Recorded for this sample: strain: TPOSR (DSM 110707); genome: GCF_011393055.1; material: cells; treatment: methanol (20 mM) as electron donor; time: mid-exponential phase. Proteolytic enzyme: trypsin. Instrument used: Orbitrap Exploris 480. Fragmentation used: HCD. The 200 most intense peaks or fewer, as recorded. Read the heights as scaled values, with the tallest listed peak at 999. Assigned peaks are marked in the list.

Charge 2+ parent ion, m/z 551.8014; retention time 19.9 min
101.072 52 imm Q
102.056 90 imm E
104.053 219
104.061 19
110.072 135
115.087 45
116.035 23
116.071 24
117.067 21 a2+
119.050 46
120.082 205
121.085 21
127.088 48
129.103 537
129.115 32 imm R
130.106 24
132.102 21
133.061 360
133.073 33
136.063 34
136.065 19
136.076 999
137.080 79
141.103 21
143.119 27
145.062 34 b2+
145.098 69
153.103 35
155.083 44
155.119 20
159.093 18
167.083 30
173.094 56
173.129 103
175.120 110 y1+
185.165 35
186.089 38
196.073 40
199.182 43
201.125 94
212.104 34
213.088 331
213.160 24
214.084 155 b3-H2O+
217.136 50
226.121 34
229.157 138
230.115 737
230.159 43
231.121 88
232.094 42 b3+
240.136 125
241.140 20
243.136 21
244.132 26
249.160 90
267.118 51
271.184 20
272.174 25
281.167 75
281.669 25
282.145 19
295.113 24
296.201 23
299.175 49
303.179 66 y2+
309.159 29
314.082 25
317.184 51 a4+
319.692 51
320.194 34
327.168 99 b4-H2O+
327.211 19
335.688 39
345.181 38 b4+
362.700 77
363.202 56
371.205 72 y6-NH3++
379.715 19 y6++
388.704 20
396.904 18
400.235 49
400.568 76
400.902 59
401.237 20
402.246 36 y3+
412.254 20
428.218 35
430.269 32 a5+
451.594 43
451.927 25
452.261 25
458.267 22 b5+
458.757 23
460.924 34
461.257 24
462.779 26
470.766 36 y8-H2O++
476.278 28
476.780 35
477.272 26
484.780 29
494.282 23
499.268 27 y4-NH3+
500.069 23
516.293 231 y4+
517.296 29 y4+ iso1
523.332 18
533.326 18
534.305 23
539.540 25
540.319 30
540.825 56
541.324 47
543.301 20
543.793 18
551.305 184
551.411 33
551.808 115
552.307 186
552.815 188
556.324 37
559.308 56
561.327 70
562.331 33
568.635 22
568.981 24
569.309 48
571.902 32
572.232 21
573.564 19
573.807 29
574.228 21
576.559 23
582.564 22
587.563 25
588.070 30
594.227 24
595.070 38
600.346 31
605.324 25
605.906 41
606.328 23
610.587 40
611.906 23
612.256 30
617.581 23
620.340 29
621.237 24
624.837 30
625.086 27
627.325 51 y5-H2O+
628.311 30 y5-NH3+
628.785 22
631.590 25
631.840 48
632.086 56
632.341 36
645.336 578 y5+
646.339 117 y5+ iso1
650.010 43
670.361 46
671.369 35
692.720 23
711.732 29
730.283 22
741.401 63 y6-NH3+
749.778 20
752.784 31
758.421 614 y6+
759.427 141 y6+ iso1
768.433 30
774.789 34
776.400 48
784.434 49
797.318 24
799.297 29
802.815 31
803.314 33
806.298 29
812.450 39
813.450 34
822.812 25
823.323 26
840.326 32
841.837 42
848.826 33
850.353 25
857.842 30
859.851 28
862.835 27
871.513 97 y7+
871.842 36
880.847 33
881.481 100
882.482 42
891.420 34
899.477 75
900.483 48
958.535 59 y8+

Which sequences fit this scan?
GSSLLENVQR
Probability correct: 99%